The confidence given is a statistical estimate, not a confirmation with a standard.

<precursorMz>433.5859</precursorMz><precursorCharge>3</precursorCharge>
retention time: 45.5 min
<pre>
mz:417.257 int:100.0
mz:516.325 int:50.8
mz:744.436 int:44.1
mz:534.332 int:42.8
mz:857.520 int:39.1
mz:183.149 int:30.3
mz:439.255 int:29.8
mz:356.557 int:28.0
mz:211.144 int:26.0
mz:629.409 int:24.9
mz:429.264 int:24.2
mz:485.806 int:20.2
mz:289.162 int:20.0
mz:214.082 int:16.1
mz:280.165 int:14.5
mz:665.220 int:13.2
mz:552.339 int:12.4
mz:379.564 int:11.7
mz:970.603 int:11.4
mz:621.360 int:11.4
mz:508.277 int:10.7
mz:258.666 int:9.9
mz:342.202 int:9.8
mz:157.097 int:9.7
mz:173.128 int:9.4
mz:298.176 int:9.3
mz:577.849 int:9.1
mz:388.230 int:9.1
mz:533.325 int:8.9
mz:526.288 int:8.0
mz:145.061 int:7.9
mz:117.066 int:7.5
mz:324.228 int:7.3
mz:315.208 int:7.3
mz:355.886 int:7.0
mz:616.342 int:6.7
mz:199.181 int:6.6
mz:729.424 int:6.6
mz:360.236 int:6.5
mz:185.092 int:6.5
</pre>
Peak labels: 417.257 -> y4, 516.325 -> y5, 744.436 -> y7, 534.332 -> y10 2+, 857.520 -> y8, 183.149 -> internal PL-CO, 439.255 -> internal PLLD, 356.557 -> y10 3+, 211.144 -> internal PL, 629.409 -> y6, 429.264 -> y8 2+, 485.806 -> y9 2+, 214.082 -> b3-H2O, 280.165 -> internal SPL-H2O, 552.339 -> internal PLLDI, 970.603 -> y9, 621.360 -> y12 2+, 258.666 -> y5 2+, 342.202 -> internal LLD, 157.097 -> internal VG, 298.176 -> internal SPL, 577.849 -> y11 2+, 145.061 -> b2, 117.066 -> a2, 324.228 -> internal PLL, 315.208 -> y6 2+, 360.236 -> y3, 185.092 -> internal SP
Candidate: GSSPLLDIVGGRK
Probability: 99%
Modified residues: none
Molecular formula: C56H99N17O18
Theoretical neutral mass: 1297.7354 Da
Precursor error: +0.4 ppm
Explained intensity: 84%
Backbone bonds with an ion: 10 of 12
Protein: Azurocidin (AZU1, P20160)
Species: Homo sapiens
Observed mass: 1297.736 Da

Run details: The sample was sourced from Homo sapiens. Fragmented by HCD.